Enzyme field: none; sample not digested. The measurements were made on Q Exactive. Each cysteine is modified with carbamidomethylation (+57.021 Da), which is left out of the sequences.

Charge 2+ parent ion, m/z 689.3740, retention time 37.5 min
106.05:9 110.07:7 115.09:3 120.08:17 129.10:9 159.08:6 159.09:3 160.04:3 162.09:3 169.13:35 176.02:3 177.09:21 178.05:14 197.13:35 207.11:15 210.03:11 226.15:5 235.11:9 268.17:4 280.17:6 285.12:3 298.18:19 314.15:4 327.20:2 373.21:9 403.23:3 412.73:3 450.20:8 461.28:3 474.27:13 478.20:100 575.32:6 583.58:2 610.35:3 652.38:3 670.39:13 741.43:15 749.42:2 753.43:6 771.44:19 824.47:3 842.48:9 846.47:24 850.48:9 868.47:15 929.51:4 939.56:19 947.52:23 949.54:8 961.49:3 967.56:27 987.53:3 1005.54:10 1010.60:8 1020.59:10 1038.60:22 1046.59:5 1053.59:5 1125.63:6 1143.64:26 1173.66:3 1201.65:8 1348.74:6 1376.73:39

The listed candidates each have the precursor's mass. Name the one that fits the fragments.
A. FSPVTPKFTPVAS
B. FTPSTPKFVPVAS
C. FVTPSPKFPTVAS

FSPVTPKFTPVAS, choice A.

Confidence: 99%
Matched peaks:
106.05 → y1+
120.08 → immonium F
159.08 → y2-H2O+
177.09 → y2+
207.11 → a2+
235.11 → b2+
268.17 → int(PVA)
280.17 → int(PVT-H2O)
298.18 → int(PVT)
314.15 → b3-H2O+
327.20 → int(TPK)
373.21 → y4+
474.27 → y9++
670.39 → int(PVTPKF)
749.42 → y7+
846.47 → y8+
929.51 → y9-H2O+
947.52 → y9+
987.53 → b9-H2O+
1005.54 → b9+
1046.59 → y10+
1125.63 → y11-H2O+
1143.64 → y11+
1173.66 → a11+
1201.65 → b11+